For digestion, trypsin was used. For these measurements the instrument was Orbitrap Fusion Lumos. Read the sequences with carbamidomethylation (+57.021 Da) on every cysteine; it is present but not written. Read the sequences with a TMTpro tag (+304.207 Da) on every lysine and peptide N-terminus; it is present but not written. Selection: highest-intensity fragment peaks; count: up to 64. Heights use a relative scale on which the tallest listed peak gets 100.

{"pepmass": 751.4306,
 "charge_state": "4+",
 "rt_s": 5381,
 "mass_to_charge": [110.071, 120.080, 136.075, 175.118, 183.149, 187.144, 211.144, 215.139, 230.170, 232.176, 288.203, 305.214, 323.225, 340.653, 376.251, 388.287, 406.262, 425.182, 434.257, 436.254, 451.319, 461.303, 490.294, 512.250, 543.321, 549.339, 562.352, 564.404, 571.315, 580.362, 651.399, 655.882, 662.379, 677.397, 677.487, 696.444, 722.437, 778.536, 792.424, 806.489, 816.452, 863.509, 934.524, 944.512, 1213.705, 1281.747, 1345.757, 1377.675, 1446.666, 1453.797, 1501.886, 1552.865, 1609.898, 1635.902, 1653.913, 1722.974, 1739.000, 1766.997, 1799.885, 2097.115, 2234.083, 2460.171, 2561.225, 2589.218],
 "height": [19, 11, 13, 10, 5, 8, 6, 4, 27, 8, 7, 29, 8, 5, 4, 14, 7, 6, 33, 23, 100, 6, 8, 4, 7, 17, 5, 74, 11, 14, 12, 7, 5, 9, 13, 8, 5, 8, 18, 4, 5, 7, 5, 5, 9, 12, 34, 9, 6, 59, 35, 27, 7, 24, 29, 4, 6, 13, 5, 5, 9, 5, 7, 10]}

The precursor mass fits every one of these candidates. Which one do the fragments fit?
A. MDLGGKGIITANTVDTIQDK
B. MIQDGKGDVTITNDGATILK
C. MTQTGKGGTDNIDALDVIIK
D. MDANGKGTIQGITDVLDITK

B, which is MIQDGKGDVTITNDGATILK. Per candidate, the matched b and y ions number 2 for A, 15 for B, 4 for C and 2 for D.

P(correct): 99%
Peak labels:
| m/z | ion |
|---|---|
| 187.144 | int. TI-CO |
| 215.139 | int. TI |
| 305.214 | whole tag |
| 436.254 | b1 |
| 451.319 | y1 |
| 549.339 | b2 |
| 564.404 | y2 |
| 662.379 | int. DGKG |
| 677.397 | b3 |
| 677.487 | y3 |
| 778.536 | y4 |
| 792.424 | b4 |
| 934.524 | b12 2+ |
| 1281.747 | b6 |
| 1453.797 | b8 |
| 1552.865 | b9 |
| 1635.902 | b10-H2O |
| 1653.913 | b10 |
| 1739.000 | a11 |
| 1766.997 | b11 |
| 2097.115 | b14 |